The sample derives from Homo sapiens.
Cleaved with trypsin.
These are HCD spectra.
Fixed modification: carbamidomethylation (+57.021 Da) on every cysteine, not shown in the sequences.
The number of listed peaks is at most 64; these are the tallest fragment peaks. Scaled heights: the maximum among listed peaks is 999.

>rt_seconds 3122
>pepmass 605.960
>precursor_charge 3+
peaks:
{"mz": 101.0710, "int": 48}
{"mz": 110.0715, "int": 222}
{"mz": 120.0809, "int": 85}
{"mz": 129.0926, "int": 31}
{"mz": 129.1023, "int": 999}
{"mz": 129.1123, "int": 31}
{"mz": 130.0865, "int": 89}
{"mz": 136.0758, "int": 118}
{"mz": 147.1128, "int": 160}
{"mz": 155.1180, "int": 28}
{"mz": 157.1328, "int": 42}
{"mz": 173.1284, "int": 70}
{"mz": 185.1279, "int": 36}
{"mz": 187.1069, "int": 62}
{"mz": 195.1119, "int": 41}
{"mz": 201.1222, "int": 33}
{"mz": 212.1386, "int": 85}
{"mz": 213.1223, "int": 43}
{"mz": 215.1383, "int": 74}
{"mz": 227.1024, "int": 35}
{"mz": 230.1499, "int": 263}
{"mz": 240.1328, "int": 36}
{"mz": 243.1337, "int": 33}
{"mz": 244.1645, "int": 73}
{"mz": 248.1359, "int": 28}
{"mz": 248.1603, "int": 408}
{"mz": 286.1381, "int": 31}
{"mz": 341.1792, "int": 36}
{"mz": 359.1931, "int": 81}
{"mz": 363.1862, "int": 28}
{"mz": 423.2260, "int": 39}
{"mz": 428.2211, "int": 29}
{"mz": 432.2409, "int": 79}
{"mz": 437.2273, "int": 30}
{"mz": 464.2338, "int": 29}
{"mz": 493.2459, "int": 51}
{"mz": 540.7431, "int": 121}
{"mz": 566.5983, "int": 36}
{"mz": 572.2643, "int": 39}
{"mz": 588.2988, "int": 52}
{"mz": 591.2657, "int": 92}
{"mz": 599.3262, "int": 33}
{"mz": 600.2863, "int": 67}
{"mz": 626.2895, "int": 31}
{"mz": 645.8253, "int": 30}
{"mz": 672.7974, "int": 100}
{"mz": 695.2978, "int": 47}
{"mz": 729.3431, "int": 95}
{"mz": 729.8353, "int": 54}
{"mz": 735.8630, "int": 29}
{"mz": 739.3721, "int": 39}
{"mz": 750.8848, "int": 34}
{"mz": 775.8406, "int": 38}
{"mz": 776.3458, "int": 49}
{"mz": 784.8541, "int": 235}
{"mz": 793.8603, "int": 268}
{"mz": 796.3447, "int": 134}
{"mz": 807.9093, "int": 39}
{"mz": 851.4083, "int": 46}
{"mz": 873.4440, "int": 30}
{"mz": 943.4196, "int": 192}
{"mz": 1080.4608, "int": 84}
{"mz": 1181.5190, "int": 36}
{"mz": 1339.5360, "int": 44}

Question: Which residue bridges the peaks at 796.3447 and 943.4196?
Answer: With a residue mass of 147.0684, phenylalanine (F) matches the gap of 147.0749.

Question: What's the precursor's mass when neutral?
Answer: Evaluating 3 × (m/z − 1.00728) gives 1814.858 Da.

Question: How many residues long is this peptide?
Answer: 15 residues.

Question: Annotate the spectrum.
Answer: y1 147.1128, y2 248.1603, y3 363.1862, y4 464.2338, y6 695.2978, y7 796.3447, y8 943.4196, y9^2 540.7431, y10 1181.5190, y10^2 591.2657, y11^2 672.7974, y12^2 729.3431, y13^2 793.8603, b2 230.1499, b3 359.1931, b7 873.4440, b7^2 437.2273, b13^2 784.8541, y1-18 129.1023, y1-17 130.0865, b2-18 212.1386, b2-17 213.1223, b3-18 341.1792, b7-18^2 428.2211, b13-18^2 775.8406, b13-17^2 776.3458, p-17^3 600.2863, internal EI-28 215.1383, internal EI 243.1337, immonium H 110.0715, immonium F 120.0809, immonium Y 136.0758

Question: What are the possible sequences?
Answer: TKEIYTHFTCATDTK (near certain)

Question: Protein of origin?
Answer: Guanine nucleotide-binding protein G(i) subunit alpha-3 (GNAI3, P08754), residues 316 to 330 (shared; other genes: 2).

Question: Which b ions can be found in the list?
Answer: b2, b3, b7 and b13.